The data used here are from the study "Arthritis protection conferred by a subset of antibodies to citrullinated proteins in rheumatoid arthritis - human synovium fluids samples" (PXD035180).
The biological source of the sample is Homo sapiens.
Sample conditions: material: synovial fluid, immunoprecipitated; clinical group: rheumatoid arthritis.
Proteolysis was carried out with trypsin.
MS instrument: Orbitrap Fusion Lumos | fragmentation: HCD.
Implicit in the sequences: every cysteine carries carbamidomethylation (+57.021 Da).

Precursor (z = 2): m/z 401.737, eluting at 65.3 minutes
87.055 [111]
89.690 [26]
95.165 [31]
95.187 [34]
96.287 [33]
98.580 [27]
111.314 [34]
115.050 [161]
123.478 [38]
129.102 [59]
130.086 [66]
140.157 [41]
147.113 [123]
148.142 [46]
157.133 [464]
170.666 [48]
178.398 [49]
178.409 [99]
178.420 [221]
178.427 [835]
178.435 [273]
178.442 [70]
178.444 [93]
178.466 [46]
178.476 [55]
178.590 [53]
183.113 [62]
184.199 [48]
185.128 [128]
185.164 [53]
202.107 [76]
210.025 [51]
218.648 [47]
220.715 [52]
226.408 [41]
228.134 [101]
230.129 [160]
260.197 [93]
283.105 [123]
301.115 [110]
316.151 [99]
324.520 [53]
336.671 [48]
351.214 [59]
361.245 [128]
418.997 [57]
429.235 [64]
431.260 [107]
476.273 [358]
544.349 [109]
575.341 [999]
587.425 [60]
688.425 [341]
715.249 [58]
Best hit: NLVTDLK
Match confidence: medium, 80%
Precursor neutral mass: 801.459 Da
Assigned peaks:
  147.113 y1
  260.197 y2
  476.273 y4
  575.341 y5
  688.425 y6
  228.134 b2
  129.102 y1-H2O
  130.086 y1-NH3
  230.129 y4-NH3(2+)
  87.055 a1
  316.151 int VTD
  429.235 int LVTD